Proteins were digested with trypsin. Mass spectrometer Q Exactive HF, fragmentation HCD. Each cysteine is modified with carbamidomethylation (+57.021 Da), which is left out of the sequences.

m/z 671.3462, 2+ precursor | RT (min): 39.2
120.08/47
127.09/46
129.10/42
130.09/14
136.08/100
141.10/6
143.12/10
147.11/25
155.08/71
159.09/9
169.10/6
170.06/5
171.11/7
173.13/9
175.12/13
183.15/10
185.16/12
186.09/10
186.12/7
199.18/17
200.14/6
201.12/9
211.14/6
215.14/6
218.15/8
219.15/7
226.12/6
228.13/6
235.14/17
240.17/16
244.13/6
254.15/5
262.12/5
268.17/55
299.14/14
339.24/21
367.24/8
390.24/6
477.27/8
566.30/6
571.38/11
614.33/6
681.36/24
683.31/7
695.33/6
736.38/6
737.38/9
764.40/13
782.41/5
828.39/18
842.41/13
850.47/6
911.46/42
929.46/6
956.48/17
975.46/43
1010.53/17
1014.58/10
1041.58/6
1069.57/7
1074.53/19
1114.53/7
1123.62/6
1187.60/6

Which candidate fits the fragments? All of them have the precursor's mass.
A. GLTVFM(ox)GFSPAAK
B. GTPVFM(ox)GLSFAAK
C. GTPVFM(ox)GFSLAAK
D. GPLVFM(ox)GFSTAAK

Option D. b and y ions matched in the spectrum: 3 for A, 2 for B, 2 for C and 12 for D.

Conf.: near certain
Peak assignments:
y1 +K 147.11
y2 +A 218.15
y4 +TA 390.24
y5 +S 477.27
y7 +GF 681.36
y8 +M(ox) 828.39
y9 +F 975.46
y10 +V 1074.53
y11 +L 1187.60
b2 +GP 155.08
b3 +L 268.17
b4 +V 367.24
y1-18 129.10
y1-17 130.09
y2-18 200.14
y2-17 201.12
y8-64 764.40
y9-64 911.46
y10-64 1010.53
y11-64 1123.62
a2 127.09
a3 240.17
a4 339.24
internal PL-28 183.15
internal PL 211.14
internal TAA-18 226.12
internal TAA 244.13
Imm-F 120.08